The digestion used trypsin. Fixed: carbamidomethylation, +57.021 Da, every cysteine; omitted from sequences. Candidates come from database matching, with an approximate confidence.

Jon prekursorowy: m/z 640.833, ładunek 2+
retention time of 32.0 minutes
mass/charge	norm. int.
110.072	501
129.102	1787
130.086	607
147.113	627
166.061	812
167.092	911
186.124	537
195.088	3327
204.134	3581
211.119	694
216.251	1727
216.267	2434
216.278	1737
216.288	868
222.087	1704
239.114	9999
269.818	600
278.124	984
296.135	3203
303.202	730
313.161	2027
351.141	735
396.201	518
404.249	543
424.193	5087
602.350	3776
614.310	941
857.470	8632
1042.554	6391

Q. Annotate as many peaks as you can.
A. H immonium at 110.072; y1-H2O at 129.102; y1-NH3 at 130.086; y1 at 147.113; int. HG-CO at 167.092; y2-H2O at 186.124; int. HG at 195.088; y2 at 204.134; a2 at 211.119; b2 at 239.114; b3-H2O at 278.124; b3 at 296.135; a4 at 396.201; b4 at 424.193; y6 at 602.350; y9 at 857.470; y11 at 1042.554

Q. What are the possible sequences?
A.
1. THGQPASPSTLGK (almost certain, 99%)